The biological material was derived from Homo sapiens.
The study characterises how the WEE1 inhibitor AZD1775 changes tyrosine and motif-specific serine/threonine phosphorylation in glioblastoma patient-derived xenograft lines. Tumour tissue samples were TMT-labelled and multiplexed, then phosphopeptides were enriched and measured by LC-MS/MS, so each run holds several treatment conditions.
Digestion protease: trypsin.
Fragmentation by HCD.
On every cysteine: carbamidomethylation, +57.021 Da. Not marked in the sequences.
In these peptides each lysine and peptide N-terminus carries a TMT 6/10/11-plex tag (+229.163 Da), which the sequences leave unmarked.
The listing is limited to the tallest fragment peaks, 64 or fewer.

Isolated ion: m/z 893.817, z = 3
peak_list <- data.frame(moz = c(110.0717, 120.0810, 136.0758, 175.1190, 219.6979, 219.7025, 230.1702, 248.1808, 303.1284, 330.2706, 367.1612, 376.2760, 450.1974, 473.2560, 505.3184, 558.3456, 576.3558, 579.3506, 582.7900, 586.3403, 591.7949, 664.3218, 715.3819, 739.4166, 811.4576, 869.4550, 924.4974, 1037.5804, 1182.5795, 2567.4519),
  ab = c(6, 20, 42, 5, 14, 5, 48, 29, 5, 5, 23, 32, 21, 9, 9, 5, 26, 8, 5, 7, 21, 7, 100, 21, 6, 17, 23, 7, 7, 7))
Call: DAGIEPGPDTYLALLNAYAEK
Assignment confidence: 99%
Runners-up: none
Formula: C116[13C]8H193N25[15N]2O38
Monoisotopic mass: 2678.4209 Da
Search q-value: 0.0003
From protein: Leucine-rich PPR motif-containing protein, mitochondrial (LRPPRC, P42704)
Protein positions: 260-280
Neutral mass: 2678.429 Da
Order not shown by the fragments: D1-G3, P6-G7, P8-T10, Y11-L14, N16-A17
Peak annotations: imm Y (136.0758), tag ion (230.1702), int(PGPD) (367.1612), y1 (376.2760), b3 (473.2560), y2 (505.3184), y3-H2O (558.3456), y3 (576.3558), b4 (586.3403), b5 (715.3819), y4 (739.4166), b7 (869.4550), y6 (924.4974), y7 (1037.5804), b10 (1182.5795)